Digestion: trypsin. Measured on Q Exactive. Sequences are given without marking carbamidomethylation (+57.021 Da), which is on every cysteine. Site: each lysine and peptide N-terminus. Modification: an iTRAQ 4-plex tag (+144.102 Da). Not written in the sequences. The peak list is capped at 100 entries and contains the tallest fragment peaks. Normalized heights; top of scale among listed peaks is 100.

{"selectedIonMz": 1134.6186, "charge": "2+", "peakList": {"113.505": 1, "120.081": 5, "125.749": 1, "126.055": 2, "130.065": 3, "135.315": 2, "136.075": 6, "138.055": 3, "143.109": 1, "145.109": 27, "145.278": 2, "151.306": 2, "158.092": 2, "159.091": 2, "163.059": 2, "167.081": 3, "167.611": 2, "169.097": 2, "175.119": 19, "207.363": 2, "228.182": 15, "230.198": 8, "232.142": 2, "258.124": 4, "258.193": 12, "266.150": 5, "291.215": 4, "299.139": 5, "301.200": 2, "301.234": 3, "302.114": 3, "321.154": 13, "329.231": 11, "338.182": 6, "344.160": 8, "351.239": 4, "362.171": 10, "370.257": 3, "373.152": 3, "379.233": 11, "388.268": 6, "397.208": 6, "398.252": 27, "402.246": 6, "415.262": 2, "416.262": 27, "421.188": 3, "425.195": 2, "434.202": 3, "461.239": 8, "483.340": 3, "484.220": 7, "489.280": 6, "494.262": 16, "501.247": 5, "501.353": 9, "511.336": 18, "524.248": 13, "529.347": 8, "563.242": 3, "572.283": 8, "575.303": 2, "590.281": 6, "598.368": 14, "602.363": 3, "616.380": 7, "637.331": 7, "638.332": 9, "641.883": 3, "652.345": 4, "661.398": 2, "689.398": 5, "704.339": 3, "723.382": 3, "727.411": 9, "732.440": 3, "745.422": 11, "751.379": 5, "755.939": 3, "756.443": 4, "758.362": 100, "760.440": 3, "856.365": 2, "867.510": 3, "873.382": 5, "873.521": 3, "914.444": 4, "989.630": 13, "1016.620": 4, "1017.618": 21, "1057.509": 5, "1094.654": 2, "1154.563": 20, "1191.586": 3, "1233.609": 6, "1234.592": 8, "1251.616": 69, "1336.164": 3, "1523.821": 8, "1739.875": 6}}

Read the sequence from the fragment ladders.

Precursor neutral mass is 2267.223 Da (m/z 1134.6186, charge state 2+).

y ions in order from the C-terminus, measured from water plus a proton (19.018):
y1 175.119: +156.101 = R
y2 338.182: +163.063 = Y
y3 501.247: +163.065 = Y
y4 572.283: +71.036 = A
y5 758.362: +186.079 = W
y6 873.382: +115.020 = D
y8 1057.509: +184.127 = a gap consistent with A + L/I
y9 1154.563: +97.054 = P
y10 1251.616: +97.053 = P
y11 1523.821: +272.205 = K(+144.10)
From the last y ion up to MH+: 744.41 = a gap (residues unknown)

b-ion series, N-terminus onward, starting at 1.007 (a proton):
b1 258.193: +257.186 = L/I with the terminal +144.10
b2 329.231: +71.038 = A
b3 416.262: +87.031 = S
b4 529.347: +113.085 = L/I
b5 616.380: +87.033 = S
b6 745.422: +129.042 = E
b7 1017.618: +272.196 = K(+144.10)

The steps fix LASLSEKPP[184.127]DWAYYR, where a mass stands for residues that they leave open. Any L could be I.

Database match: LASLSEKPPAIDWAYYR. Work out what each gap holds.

184.127 Da is AI, whose residues add up to 184.121.
Calculated mass 2267.219 Da; observed 2267.223 Da.

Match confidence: 99%
Assigned peaks: 175.12 y1 | 338.18 y2 | 501.25 y3 | 572.28 y4 | 758.36 y5 | 873.38 y6 | 1057.51 y8 | 1154.56 y9 | 1251.62 y10 | 1523.82 y11 | 1739.88 y13 | 258.19 b1 | 329.23 b2 | 416.26 b3 | 529.35 b4 | 616.38 b5 | 745.42 b6 | 1017.62 b7 | 641.88 b10++ | 755.94 b12++ | 158.09 y1-NH3 | 321.15 y2-NH3 | 484.22 y3-NH3 | 856.37 y6-NH3 | 1233.61 y10-H2O | 1234.59 y10-NH3 | 398.25 b3-H2O | 511.34 b4-H2O | 598.37 b5-H2O | 727.41 b6-H2O | 230.20 a1 | 301.23 a2 | 388.27 a3 | 501.35 a4 | 989.63 a7 | 169.10 internal PA | 258.12 internal WA | 266.15 internal PPA | 302.11 internal DW | 370.26 internal KP | 373.15 internal DWA | 379.23 internal PPAI | 397.21 internal PAID | 402.25 internal EK | 421.19 internal WAY | 489.28 internal SEK | 494.26 internal PPAID | 602.36 internal LSEK | 136.08 Imm-Y | 159.09 Imm-W | 145.11 whole tag | 756.44 b12++ isotope